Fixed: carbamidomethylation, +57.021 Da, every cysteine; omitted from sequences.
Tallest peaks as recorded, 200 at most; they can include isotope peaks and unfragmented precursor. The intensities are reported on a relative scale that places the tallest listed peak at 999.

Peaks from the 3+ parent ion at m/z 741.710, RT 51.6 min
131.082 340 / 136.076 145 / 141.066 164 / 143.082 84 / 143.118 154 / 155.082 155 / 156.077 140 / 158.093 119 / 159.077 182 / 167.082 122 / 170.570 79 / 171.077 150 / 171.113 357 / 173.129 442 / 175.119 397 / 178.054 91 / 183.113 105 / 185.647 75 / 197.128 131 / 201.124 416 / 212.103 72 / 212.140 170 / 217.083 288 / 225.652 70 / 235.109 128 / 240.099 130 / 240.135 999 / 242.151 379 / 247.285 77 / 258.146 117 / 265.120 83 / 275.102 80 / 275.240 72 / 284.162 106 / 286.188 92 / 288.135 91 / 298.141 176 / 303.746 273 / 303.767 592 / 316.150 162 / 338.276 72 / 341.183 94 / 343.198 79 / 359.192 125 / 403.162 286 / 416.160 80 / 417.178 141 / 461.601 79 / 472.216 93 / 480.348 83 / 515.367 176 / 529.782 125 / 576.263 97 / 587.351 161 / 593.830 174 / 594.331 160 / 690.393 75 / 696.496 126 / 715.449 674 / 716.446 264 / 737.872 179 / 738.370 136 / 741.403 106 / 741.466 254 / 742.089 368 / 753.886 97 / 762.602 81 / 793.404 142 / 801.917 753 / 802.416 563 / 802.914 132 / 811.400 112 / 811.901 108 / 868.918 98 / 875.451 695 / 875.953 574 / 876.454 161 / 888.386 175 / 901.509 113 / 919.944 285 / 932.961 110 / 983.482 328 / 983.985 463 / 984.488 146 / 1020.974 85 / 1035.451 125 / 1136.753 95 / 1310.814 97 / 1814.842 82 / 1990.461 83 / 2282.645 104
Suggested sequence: GTVTDFPGFDERADAEVLRK - strong, 90%
Modifications: none | Formula: C97H151N27O33 | Intensity explained: 46% | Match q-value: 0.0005 | Protein's organism: Equus caballus | Observed mass: 2222.108 Da
Interpreted peaks: 131.082 a2, 141.066 b2-H2O, 159.077 b2, 240.135 b3-H2O, 258.146 b3, 286.188 y2-NH3, 298.141 int VTD-H2O, 316.150 int VTD, 341.183 b4-H2O, 359.192 b4, 417.178 int DFPG, 472.216 int DERA, 515.367 y4, 593.830 y10(2+), 594.331 y10(2+) 13C, 715.449 y6, 716.446 y6 13C, 793.404 y14-NH3(2+), 801.917 y14(2+), 802.416 y14(2+) 13C, 802.914 y14(2+) 13C2, 875.451 y15(2+), 875.953 y15(2+) 13C, 876.454 y15(2+) 13C2, 901.509 y8, 932.961 y16(2+), 983.482 y17(2+), 983.985 y17(2+) 13C, 984.488 y17(2+) 13C2

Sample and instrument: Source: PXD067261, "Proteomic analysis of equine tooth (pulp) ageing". Material from Equus caballus was analysed. Experimental condition: material: dental pulp of cheek tooth; extract: guanidine hydrochloride extract. Proteins were proteolysed with trypsin. Instrument | Q Exactive HF.